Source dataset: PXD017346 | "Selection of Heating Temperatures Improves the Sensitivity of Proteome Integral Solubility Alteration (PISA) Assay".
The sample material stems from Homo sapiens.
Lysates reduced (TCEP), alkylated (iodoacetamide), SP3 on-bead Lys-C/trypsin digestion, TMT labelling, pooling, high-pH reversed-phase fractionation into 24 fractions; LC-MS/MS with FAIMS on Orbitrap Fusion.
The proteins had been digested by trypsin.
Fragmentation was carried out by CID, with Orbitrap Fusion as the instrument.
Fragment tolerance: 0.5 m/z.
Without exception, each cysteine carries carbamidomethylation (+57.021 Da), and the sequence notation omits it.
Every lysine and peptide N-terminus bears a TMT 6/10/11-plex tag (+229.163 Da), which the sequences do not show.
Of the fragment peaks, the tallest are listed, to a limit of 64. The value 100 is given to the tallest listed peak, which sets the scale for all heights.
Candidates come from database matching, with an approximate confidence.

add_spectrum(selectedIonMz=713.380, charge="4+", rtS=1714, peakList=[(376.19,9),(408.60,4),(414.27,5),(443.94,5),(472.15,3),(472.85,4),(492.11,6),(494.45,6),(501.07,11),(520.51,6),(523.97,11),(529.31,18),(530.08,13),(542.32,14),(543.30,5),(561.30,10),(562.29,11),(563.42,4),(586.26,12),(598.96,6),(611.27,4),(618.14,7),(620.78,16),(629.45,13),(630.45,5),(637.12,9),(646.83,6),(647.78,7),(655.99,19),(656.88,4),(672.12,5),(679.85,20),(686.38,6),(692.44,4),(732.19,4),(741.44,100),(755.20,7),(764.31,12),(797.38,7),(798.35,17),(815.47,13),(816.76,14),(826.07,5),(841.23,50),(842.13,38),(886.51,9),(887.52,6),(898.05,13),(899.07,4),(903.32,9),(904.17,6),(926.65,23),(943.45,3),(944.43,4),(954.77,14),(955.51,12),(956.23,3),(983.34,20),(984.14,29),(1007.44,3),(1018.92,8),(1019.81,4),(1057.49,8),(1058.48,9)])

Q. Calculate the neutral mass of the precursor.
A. The expression (m/z − 1.00728) × 4 evaluates to 2849.491 Da.

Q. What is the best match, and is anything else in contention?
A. ALQSGEAGGGLSLPHAEAHEFWK
Conf.: 99%

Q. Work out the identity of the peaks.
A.
- 841.23: y12^2+
- 983.34: y16^2+
- 655.99: y16^3+
- 798.35: b6-NH3
- 542.32: b3
- 954.77: y15^2+
- 815.47: b6
- 629.45: b4 or b12^2+
- 586.26: b11^2+
- 562.29: y2
- 523.97: y6^2+
- 561.30: y12^3+
- 903.32: b17^2+
- 376.19: y1
- 886.51: b7
- 1018.92: y17^2+
- 1057.49: b10
- 686.38: b5
- 887.52: b7 isotope
- 543.30: b3 isotope
- 414.27: b2
- 563.42: y2 isotope
- 943.45: b8

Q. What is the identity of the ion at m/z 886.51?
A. The peak at m/z 886.51 belongs to b7, i.e. the first 7 residues (ALQSGEA), charge 1+.